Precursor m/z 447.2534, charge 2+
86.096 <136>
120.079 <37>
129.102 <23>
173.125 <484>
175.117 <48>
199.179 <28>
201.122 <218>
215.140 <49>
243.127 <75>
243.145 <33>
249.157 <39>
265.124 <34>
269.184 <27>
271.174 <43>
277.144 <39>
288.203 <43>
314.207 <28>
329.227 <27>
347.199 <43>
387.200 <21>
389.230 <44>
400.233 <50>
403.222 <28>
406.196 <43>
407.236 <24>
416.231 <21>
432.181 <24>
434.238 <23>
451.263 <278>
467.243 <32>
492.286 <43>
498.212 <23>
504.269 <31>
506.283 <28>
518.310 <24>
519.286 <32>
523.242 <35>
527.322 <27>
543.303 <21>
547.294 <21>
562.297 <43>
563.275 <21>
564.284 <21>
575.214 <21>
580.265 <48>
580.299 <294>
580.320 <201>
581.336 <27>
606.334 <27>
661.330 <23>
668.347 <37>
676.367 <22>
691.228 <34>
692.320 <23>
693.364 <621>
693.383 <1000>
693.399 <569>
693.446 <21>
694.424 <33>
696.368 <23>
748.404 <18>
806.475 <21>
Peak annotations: 86.096 is immonium L/I, 173.125 is a2, 175.117 is y1, 201.122 is b2, 271.174 is y2-NH3, 288.203 is y2, 314.207 is b3, 347.199 is y5^2, 406.196 is internal LEY, 434.238 is y3-NH3, 451.263 is y3, 562.297 is y4-H2O, 563.275 is y4-NH3, 580.299 is y4, 676.367 is y5-NH3, 693.399 is y5, 806.475 is y6
Leading candidate: SILEYLR, probability 0.99
Modifications: none; Molecular formula: C41H68N10O12; Calculated mass: 892.5018 Da; Backbone bonds with an ion: 6 of 6; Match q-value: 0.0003; From protein: Leucine-rich repeat-containing protein 47 (LRRC47, Q8N1G4); Taxon: Homo sapiens; Neutral mass: 892.492 Da; Order taken from the database: none

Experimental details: The sample was taken from Homo sapiens. The sample: strain: 201B7 induced pluripotent stem cell line (passage 32); material: cell lysate tryptic digest. The enzyme used for digestion was trypsin. Instrument of acquisition: TripleTOF 5600.